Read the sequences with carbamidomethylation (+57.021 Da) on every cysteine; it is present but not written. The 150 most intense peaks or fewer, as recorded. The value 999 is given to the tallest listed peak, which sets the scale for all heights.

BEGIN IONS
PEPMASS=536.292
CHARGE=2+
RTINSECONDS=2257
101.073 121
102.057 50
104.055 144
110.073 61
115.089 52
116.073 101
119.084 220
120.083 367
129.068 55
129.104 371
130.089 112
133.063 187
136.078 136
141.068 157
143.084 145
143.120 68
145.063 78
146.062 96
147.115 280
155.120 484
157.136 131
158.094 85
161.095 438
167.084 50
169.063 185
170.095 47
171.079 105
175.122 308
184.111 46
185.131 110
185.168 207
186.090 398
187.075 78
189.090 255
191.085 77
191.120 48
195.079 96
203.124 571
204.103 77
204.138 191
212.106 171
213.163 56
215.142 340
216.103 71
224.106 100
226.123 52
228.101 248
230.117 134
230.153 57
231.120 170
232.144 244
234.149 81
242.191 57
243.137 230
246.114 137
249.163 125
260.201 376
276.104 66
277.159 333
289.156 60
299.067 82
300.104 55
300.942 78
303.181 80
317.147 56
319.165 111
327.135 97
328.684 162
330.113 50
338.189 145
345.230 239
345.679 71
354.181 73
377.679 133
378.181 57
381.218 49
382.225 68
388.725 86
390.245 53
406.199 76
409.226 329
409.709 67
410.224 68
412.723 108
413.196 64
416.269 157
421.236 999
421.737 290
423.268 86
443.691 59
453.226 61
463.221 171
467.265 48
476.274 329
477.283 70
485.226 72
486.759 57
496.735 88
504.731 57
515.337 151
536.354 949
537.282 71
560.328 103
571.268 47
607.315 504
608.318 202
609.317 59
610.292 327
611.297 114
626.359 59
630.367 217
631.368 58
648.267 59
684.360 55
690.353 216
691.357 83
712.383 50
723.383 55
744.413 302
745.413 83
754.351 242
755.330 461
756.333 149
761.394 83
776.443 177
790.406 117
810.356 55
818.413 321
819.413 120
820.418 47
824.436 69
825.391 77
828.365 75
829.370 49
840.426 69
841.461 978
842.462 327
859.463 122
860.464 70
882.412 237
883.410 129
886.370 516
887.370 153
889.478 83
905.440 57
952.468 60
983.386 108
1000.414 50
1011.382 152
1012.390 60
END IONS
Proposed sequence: VMPNDVIQR (99%)
Elemental formula: C45H78N14O14S
Calculated monoisotopic mass: 1070.5543 Da
Intensity explained: 23%
Cleavages seen: 8 of 8
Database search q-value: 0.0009
Source protein: Chromosome partition protein Smc (smc, A0A2X0QQ28)
Protein's organism: Brochothrix thermosphacta
Measured neutral mass: 1070.569 Da
Peak identities:
- 101.073: imm Q
- 104.055: imm M
- 158.094: y(1)-NH3
- 175.122: y(1)
- 203.124: a(2)
- 231.120: b(2)
- 303.181: y(2)
- 327.135: int. PND
- 412.723: y(7)-NH3^2
- 416.269: y(3)
- 421.236: y(7)^2
- 421.737: y(7)^2 iso1
- 486.759: y(8)^2
- 515.337: y(4)
- 630.367: y(5)
- 631.368: y(5) iso1
- 744.413: y(6)
- 745.413: y(6) iso1
- 824.436: y(7)-NH3
- 841.461: y(7)
- 842.462: y(7) iso1
Probable second peptide in the scan: TSGAM(+15.99)MMLGR, 2+, precursor 535.75. Ions: b(2) 189.090, y(2) 232.144, b(3) 246.114, y(3) 345.230, y(4) 476.274, y(5) 607.315, y(6) 754.351, y(7) 825.391, y(8) 882.412

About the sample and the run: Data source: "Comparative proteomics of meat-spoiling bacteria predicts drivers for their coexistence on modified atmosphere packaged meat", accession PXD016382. Sample details: material: bacterial cells; medium: meat simulation medium; time: exponential growth phase. Proteins were proteolysed with trypsin. Mass spectrometer: Q Exactive HF-X. Fragmentation method: HCD.